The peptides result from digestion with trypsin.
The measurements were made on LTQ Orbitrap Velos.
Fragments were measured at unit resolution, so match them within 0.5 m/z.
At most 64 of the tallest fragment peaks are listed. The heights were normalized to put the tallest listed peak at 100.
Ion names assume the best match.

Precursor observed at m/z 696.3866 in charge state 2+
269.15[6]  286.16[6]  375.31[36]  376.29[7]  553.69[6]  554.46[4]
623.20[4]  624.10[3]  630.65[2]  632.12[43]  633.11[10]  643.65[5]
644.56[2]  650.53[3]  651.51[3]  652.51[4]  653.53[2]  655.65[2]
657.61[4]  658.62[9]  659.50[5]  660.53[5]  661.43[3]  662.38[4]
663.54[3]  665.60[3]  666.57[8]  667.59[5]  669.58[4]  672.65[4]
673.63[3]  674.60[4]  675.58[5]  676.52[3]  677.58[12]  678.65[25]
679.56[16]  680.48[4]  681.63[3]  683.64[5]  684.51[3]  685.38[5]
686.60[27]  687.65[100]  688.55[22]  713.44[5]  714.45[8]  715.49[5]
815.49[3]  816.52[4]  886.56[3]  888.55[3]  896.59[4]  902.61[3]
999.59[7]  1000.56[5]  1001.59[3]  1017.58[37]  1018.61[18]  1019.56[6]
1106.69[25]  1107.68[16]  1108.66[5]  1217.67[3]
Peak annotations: y3 +SLR 375.31, y8 896.59, y10 +PI 1106.69, y11^2 +R 632.12, b2 +ER 286.16, b8 902.61, b9 +D 1017.58, b11 +SL 1217.67, b2-NH3 269.15, b9-H2O 999.59, a6 662.38, precursor-H2O^2 687.65, y3+i 376.29, b9+i 1018.61, y10+i 1107.68
Best hit: ERPIGHLVDSLR
Match confidence: secure, 99%
Precursor error: -6.8 ppm; Share of listed intensity explained: 52%; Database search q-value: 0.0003